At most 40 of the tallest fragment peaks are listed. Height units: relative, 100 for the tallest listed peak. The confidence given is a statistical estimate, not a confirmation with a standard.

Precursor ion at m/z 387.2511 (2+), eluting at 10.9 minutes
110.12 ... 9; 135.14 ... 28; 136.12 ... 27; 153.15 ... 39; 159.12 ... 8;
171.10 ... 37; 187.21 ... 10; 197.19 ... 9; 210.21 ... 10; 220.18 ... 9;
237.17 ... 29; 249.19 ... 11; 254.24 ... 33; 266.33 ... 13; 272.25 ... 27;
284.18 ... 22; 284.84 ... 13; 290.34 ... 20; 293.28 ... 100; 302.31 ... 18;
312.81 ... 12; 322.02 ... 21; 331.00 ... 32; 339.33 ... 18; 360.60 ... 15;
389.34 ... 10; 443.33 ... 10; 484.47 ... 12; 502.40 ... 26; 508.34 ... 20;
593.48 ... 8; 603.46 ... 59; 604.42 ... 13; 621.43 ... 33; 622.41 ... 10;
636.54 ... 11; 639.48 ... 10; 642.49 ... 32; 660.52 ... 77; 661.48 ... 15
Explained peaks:
ion	m/z
y1	153.15
y2	290.34
y3	389.34
y4	502.40
y5	603.46
y6	660.52
y6 2+	331.00
b2	171.10
b3	272.25
b6	621.43
y1-H2O	135.14
b3-H2O	254.24
a6	593.48
y5 2+ or b6-H2O 2+	302.31
immonium H	110.12
y5 isotope	604.42
b6 isotope	622.41
y6 isotope	661.48
Proposed peptides: {"IGTIVHK(+6.02)": "99%"}
Mods: a heavy SILAC label on K7; Calculated monoisotopic mass: 772.4903 Da; Matched intensity: 54%; Bond coverage: 6 of 6; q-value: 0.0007; From protein: Small ribosomal subunit protein eS4B (RPS4B, P0CX36); Location: 192-198; Taxon: Saccharomyces cerevisiae

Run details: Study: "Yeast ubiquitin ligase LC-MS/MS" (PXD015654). Organism of origin: Saccharomyces cerevisiae. SILAC light/heavy Lys/Arg cultures mixed 1:1, glass-bead lysis under denaturing conditions, Ni-NTA enrichment of ubiquitin conjugates, 10% SDS-PAGE gel slices, in-gel trypsin digestion; LC-MS/MS on LTQ Orbitrap Velos. Sample details: material: cells; medium: synthetic complete medium (SILAC light/heavy); time: early logarithmic phase. The protease used was trypsin. How were the spectra acquired? On LTQ Orbitrap Velos, using CID. Low-resolution MS/MS; allow 0.5 m/z on fragment masses.